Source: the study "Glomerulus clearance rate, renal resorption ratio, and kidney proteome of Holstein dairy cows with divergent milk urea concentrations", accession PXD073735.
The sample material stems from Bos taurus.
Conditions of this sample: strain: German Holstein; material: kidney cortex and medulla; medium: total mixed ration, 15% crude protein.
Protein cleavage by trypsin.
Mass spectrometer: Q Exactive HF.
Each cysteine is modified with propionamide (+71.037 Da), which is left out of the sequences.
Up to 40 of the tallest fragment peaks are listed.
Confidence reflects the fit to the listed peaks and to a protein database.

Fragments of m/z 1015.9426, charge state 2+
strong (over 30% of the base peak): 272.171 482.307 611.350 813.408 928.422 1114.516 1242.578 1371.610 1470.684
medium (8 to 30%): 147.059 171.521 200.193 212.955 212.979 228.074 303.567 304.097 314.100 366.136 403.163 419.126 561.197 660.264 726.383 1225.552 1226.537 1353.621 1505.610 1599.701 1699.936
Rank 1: AADCEVEQWDSDEPIPR
Reliability: 99%
Elemental formula: C85H127N23O33S | Error: +0.9 ppm | Bond coverage: 9 of 16 | Organism: Bos taurus | Residues the ladder does not order: A1-E5, W9-D10, P14-I15, P16-R17
Ions assigned: 272.17 (y2); 304.10 (internal CE); 403.16 (internal CEV); 482.31 (y4); 561.20 (b5); 611.35 (y5); 660.26 (b6); 726.38 (y6); 813.41 (y7); 1114.52 (y9); 1225.55 (y10-NH3); 1242.58 (y10); 1371.61 (y11); 1470.68 (y12)